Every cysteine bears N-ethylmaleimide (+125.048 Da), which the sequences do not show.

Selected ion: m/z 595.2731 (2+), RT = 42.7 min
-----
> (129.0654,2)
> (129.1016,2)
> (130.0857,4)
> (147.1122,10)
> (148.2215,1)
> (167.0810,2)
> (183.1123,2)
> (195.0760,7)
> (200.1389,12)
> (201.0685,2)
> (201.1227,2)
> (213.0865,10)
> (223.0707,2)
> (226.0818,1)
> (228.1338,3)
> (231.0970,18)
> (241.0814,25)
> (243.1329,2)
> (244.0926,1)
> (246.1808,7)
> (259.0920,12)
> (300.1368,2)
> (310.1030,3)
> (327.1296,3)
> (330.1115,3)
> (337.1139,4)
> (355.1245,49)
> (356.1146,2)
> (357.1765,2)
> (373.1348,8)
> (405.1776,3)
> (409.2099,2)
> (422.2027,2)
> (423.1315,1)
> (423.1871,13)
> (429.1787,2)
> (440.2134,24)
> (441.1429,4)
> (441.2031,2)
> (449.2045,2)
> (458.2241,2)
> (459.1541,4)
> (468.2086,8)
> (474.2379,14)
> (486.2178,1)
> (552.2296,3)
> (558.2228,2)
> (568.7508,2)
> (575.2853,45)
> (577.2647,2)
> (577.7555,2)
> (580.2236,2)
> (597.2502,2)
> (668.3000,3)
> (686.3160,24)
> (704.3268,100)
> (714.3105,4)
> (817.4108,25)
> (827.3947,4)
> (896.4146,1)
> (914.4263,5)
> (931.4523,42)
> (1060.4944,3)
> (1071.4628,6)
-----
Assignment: EENIETCVK
How sure: near certain, 99%
Could also be: none
Chemical formula: C49H80N12O20S
Monoisotopic mass: 1188.5333 Da
Intensity explained: 78%
Neutral mass: 1188.532 Da
Peak identities: 147.1122 -> y1; 246.1808 -> y2; 474.2379 -> y3; 575.2853 -> y4; 704.3268 -> y5; 817.4108 -> y6; 409.2099 -> y6++; 931.4523 -> y7; 1060.4944 -> y8; 259.0920 -> b2; 373.1348 -> b3; 486.2178 -> b4; 129.1016 -> y1-H2O; 130.0857 -> y1-NH3; 686.3160 -> y5-H2O; 914.4263 -> y7-NH3; 241.0814 -> b2-H2O; 355.1245 -> b3-H2O; 468.2086 -> b4-H2O; 597.2502 -> b5-H2O; 231.0970 -> a2; 458.2241 -> a4; 200.1389 -> int. NI-CO; 226.0818 -> int. EN-H2O; 228.1338 -> int. NI; 243.1329 -> int. IE; 244.0926 -> int. EN; 330.1115 -> int. TC; 357.1765 -> int. ENI; 429.1787 -> int. TCV; 441.1429 -> int. ETC-H2O; 459.1541 -> int. ETC; 558.2228 -> int. ETCV

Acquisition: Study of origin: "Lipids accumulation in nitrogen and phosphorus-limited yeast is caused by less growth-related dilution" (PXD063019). Species listed for the study: Yarrowia lipolytica and Rhodotorula toruloides. Sample conditions: strain: IFO0880; material: cells; method: label-free data-dependent acquisition, Orbitrap Fusion Lumos. Proteolysis was carried out with trypsin. Fragmentation technique: HCD.